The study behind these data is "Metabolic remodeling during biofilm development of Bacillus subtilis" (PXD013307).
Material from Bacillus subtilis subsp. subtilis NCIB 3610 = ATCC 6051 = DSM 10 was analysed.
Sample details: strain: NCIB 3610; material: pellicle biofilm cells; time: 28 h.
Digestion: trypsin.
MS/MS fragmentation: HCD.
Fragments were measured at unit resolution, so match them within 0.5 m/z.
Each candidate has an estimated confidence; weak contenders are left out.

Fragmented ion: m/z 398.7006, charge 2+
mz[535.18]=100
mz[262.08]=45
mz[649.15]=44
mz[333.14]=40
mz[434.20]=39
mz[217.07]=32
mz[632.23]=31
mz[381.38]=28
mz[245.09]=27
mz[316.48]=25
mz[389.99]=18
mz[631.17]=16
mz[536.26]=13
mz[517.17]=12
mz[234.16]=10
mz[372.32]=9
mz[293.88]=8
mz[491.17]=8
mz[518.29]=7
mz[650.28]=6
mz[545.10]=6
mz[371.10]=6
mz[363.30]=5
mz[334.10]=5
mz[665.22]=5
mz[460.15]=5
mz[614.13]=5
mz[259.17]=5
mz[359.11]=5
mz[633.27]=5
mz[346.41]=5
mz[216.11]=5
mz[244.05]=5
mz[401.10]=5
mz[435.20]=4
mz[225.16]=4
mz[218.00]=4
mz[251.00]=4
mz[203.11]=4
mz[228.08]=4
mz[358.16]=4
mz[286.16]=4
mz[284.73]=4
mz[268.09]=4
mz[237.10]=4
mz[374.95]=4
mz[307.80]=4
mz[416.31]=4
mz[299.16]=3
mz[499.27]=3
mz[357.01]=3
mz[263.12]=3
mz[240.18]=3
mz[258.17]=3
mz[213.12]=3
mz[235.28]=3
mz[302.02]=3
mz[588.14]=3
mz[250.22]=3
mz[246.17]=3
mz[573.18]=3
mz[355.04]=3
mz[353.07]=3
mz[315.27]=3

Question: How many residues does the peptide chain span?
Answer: It has 7 residues.

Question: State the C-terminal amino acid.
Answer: That is arginine (R).

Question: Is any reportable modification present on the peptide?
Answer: None to report.

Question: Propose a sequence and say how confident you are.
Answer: FNTTASR
Probability: 0.99

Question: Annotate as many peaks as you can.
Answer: {"a(2)+": 234.16, "b(2)-NH3+ or y(2)-NH3+": 245.09, "y(2)+ or b(2)+": 262.08, "y(3)+": 333.14, "y(4)+": 434.20, "y(4)+ 13C": 435.20, "b(5)-H2O+ or y(5)-H2O+": 517.17, "y(5)+ or b(5)+": 535.18, "y(6)-H2O+": 631.17, "y(6)-NH3+": 632.23, "y(6)-NH3+ 13C": 633.27, "y(6)+": 649.15, "y(6)+ 13C": 650.28}

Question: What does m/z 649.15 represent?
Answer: The annotation at m/z 649.15 is y(6)+, which stands for the last 6 residues (NTTASR), charge 1+.